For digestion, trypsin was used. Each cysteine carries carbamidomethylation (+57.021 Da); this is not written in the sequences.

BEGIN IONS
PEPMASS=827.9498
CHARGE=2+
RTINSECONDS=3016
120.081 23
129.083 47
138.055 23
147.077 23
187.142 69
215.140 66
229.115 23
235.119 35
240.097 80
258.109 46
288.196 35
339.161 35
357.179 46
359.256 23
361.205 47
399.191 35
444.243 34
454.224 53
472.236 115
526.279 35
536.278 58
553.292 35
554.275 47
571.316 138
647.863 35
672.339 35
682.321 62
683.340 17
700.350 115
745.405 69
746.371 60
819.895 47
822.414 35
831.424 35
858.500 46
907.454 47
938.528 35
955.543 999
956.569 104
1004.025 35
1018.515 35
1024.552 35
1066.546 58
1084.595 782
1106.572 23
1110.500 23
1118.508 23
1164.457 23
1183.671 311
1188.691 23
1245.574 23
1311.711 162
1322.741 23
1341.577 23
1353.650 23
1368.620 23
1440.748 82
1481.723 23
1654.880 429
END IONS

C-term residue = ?
It is arginine (R).

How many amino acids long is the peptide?
Peptide length = 14 residues.

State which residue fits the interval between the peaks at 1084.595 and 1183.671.
With a residue mass of 99.068, valine (V) matches the gap of 99.076.

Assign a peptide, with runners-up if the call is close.
TLEQVEPLNTEILR
Confidence: 99%

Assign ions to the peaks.
y2 = 288.196 | y6 = 745.405 | y7 = 858.500 | y8 = 955.543 | y9 = 1084.595 | y10 = 1183.671 | y11 = 1311.711 | y12 = 1440.748 | b2 = 215.140 | b4 = 472.236 | b5 = 571.316 | b6 = 700.350 | b9 = 1024.552 | y8-NH3 = 938.528 | y9-H2O = 1066.546 | y11-NH3++ = 647.863 | b4-H2O = 454.224 | b5-H2O = 553.292 | b5-NH3 = 554.275 | b6-H2O = 682.321 | b6-NH3 = 683.340 | a2 = 187.142 | a4 = 444.243 | parent = 1654.880 | int(VE) = 229.115 | int(EQ-H2O) = 240.097 | int(EQ) = 258.109 | int(EQV-H2O) = 339.161 | int(EQV) = 357.179

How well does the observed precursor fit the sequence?
The calculated value is m/z 827.9542, and the resulting error is -5.3 ppm.

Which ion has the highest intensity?
The ion at m/z 955.543 is y8, corresponding to the last 8 residues (PLNTEILR), charge 1+.